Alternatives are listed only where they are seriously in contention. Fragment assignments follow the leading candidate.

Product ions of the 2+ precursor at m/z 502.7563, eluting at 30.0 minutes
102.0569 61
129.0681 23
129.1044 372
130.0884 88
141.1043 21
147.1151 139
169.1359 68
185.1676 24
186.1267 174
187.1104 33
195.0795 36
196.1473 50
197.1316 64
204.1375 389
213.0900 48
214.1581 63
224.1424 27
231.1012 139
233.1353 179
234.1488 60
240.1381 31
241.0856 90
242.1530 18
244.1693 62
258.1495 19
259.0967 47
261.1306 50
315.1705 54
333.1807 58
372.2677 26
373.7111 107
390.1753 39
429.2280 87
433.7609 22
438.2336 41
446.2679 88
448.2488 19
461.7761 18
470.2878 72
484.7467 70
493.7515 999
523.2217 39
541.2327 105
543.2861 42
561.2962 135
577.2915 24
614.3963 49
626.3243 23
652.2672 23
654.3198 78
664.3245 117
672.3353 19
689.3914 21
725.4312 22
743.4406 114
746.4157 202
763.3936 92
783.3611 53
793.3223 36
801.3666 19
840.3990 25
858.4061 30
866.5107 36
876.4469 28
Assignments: 102.0569 [a1], 129.1044 [y1-H2O], 130.0884 [y1-NH3], 147.1151 [y1], 186.1267 [y2-H2O], 187.1104 [y2-NH3], 204.1375 [y2], 231.1012 [a2], 241.0856 [b2-H2O], 259.0967 [b2], 315.1705 [y3-H2O], 333.1807 [y3], 373.7111 [y7(2+)], 429.2280 [y8-H2O(2+)], 438.2336 [y8(2+)], 446.2679 [y4], 493.7515 [p-H2O(2+)], 541.2327 [b5-H2O], 543.2861 [y5-H2O], 561.2962 [y5], 654.3198 [b6-H2O], 672.3353 [b6], 689.3914 [y6], 746.4157 [y7], 783.3611 [b7-H2O], 801.3666 [b7]
Possible peptides: {"EEGKDLEGK": "secure, 99%"}
Mods: none; Intensity explained: 67%; Cleavages seen: 8 of 8; Measured neutral mass: 1003.498 Da; Specificity: one end was not made by the enzyme; Residues the ladder does not order: none

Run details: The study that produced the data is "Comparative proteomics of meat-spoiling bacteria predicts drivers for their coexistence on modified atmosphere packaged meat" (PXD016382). Protease: trypsin. Acquired on Q Exactive HF-X with HCD.